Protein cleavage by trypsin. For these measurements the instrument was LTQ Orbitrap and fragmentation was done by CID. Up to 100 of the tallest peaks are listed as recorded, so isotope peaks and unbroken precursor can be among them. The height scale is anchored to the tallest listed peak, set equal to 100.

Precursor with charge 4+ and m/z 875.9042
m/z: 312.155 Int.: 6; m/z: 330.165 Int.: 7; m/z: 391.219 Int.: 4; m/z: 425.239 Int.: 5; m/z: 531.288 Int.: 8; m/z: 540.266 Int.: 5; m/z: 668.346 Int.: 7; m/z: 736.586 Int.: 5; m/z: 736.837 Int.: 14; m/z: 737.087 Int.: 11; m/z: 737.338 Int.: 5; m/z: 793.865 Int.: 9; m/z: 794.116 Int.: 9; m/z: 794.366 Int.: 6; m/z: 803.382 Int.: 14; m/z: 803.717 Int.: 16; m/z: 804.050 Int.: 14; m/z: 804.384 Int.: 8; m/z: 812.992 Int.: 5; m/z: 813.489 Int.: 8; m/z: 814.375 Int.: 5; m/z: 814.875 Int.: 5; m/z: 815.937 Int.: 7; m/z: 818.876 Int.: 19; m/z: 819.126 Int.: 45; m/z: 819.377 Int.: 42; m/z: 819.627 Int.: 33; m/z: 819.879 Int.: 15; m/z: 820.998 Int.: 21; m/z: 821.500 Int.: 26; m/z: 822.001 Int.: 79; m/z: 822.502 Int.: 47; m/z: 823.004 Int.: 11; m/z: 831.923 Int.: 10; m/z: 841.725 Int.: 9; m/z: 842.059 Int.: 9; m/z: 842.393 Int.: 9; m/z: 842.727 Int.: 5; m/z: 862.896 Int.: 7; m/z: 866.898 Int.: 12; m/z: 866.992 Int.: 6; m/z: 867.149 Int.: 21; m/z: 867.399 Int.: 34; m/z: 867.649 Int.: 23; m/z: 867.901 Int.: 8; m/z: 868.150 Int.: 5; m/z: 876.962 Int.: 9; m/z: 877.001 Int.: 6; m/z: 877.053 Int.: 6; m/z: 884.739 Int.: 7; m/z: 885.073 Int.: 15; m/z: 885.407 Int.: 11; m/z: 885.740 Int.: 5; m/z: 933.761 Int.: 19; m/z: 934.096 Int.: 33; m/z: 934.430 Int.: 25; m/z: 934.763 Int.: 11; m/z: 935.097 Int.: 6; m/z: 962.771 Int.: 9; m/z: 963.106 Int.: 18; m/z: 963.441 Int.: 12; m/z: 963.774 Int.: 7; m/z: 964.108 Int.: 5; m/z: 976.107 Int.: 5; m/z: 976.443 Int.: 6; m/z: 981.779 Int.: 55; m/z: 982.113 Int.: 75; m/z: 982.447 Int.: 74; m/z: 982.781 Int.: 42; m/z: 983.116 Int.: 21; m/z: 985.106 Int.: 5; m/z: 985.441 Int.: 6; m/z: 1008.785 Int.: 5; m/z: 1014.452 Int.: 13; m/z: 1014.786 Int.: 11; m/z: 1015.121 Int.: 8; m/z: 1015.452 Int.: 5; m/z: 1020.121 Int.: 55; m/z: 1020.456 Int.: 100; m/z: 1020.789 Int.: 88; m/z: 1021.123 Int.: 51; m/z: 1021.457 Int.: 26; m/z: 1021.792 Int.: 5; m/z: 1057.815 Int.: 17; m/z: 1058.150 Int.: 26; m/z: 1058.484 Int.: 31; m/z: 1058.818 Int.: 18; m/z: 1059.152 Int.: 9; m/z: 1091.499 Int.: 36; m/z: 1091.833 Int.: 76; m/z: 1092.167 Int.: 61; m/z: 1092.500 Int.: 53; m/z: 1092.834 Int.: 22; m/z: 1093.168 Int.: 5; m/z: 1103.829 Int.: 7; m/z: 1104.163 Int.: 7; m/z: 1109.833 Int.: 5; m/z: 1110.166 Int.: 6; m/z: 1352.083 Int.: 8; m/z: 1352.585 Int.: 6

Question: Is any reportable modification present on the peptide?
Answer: Yes. Modification(s): carbamidomethylation on C21.

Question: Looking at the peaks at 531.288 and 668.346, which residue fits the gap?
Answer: The peaks are 137.058 apart, matching histidine (H) with residue mass 137.059.

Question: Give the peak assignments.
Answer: 312.155 = b3-18, 330.165 = b3, 391.219 = y7^2, 425.239 = b4-18, 531.288 = y5, 540.266 = b5-18, 668.346 = y6, 803.382 = y21^3, 803.717 = y21^3 13C, 804.050 = y21^3 13C2, 804.384 = y21^3 13C3, 818.876 = y29^4, 819.126 = y29^4 13C, 819.377 = y29^4 13C2, 819.627 = y29^4 13C3, 841.725 = y22^3, 842.059 = y22^3 13C, 842.393 = y22^3 13C2, 842.727 = y22^3 13C3, 866.898 = y15-17^2, 884.739 = y23^3, 885.073 = y23^3 13C, 885.407 = y23^3 13C2, 885.740 = y23^3 13C3, 933.761 = y24^3, 934.096 = y24^3 13C, 934.430 = y24^3 13C2, 934.763 = y24^3 13C3, 962.771 = y25^3, 963.106 = y25^3 13C, 963.441 = y25^3 13C2, 963.774 = y25^3 13C3, 981.779 = y26^3, 982.113 = y26^3 13C, 982.447 = y26^3 13C2, 982.781 = y26^3 13C3, 1014.452 = b27^3, 1014.786 = b27^3 13C, 1015.121 = b27^3 13C2, 1015.452 = b27^3 13C3, 1020.121 = y27^3, 1020.456 = y27^3 13C, 1020.789 = y27^3 13C2, 1021.123 = y27^3 13C3, 1057.815 = y28^3, 1058.150 = y28^3 13C, 1058.484 = y28^3 13C2, 1058.818 = y28^3 13C3, 1091.499 = y29^3, 1091.833 = y29^3 13C, 1092.167 = y29^3 13C2, 1092.500 = y29^3 13C3

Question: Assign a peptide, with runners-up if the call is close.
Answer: EVTLDGSFEDTGNTEREHQVC[Carbamidomethyl]VSEIHAVADR, 99%